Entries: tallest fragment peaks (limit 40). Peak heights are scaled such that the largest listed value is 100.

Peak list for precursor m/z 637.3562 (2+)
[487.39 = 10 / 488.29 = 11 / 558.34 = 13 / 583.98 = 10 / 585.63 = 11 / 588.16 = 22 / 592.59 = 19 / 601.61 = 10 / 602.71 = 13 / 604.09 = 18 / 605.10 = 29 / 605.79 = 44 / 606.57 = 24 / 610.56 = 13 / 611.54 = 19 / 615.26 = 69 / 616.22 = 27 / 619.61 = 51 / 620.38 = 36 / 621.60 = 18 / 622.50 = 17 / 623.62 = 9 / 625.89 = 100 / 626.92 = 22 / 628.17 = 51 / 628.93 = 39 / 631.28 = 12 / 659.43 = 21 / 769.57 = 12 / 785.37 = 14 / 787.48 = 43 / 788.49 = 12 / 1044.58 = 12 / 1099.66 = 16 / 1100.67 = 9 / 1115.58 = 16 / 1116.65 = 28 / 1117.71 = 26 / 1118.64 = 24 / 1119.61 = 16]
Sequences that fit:
1) [+229.1629]-GTGLTQPSQR [strong]
Error: -0.8 ppm; Share of listed intensity explained: 29%; Bonds covered: 4 of 9; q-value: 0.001; Organism: Homo sapiens; Neutral mass: 1272.698 Da
Fragment ions: 487.39 -> y4, 558.34 -> b4, 615.26 -> y5, 616.22 -> y5 isotope, 628.17 -> parent-H2O++, 659.43 -> b5, 769.57 -> b6-H2O, 787.48 -> b6, 788.49 -> b6 isotope, 1099.66 -> b9, 1100.67 -> b9 isotope

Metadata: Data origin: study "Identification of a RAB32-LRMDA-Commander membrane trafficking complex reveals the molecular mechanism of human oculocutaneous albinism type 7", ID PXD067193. The sample analysed here came from Homo sapiens. Recorded for this sample: material: GFP-trap pulldown from cultured cells; treatment: GFP-trap pull-down; method: TMT 10plex, high-pH fractionated, SPS-MS3, Proteome Discoverer result file. The proteins had been digested by trypsin. Fragmented by CID. The fragment scans are low resolution (about ±0.5 m/z).